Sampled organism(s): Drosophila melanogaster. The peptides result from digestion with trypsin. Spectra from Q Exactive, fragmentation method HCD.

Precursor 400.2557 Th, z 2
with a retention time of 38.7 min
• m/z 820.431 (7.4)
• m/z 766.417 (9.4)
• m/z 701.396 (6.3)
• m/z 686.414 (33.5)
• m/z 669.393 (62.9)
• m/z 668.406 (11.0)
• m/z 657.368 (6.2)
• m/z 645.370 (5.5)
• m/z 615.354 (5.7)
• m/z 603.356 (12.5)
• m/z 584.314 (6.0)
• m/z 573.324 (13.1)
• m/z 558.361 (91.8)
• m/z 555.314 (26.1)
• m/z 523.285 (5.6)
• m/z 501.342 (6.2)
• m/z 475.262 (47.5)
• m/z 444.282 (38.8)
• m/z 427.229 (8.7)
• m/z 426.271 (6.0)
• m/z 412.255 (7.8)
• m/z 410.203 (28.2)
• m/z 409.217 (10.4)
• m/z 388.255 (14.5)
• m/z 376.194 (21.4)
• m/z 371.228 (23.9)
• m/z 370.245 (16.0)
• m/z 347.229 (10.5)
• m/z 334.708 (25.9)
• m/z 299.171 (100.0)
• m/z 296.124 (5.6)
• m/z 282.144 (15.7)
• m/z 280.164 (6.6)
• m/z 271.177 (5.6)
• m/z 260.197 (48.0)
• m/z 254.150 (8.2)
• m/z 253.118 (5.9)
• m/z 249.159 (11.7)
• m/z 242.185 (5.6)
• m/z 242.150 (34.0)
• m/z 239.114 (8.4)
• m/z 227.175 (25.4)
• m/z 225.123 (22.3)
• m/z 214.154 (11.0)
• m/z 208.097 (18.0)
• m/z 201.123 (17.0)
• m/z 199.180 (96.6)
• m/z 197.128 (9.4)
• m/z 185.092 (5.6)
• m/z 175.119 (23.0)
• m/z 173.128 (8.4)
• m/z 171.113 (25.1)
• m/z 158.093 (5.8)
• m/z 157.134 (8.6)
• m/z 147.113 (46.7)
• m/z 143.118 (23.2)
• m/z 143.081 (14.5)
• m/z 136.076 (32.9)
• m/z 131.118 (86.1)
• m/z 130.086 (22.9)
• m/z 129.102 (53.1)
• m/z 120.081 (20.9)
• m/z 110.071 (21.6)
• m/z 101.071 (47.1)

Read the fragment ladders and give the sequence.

The precursor, m/z 400.2557 with charge state 2+, has neutral mass 798.497 Da.

The y ions, taken from the C-terminus, build up from water plus a proton (19.018):
y1 147.113: +128.095 = K
y2 260.197: +113.084 = L/I
y3 388.255: +128.058 = Q
y4 501.342: +113.087 = L/I
y5 558.361: +57.019 = G
y6 686.414: +128.053 = Q
Mass difference, last y ion to MH+: 113.09 = L/I

b series, N-terminal residue first, counted from a proton (1.007):
b2 242.150: +241.143 = possibly L/I + Q
b3 299.171: +57.021 = G
b4 412.255: +113.084 = L/I
From the final b ion to the whole peptide (MH+ minus water): 369.24 = a stretch of undetermined residues

The peptide LQGLQIK is the match, with a theoretical mass of 798.496 Da. The ladders do not distinguish L from I.

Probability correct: 99%
Fragment annotation: 101.071 imm. Q, 129.102 y1-H2O, 130.086 y1-NH3, 147.113 y1, 214.154 a2, 225.123 b2-NH3, 242.150 b2, 242.185 y2-H2O, 260.197 y2, 271.177 a3, 282.144 b3-NH3, 299.171 b3, 370.245 y3-H2O, 371.228 y3-NH3, 388.255 y3, 412.255 b4, 427.229 int(QGLQ), 501.342 y4, 523.285 b5-NH3, 558.361 y5, 669.393 y6-NH3, 686.414 y6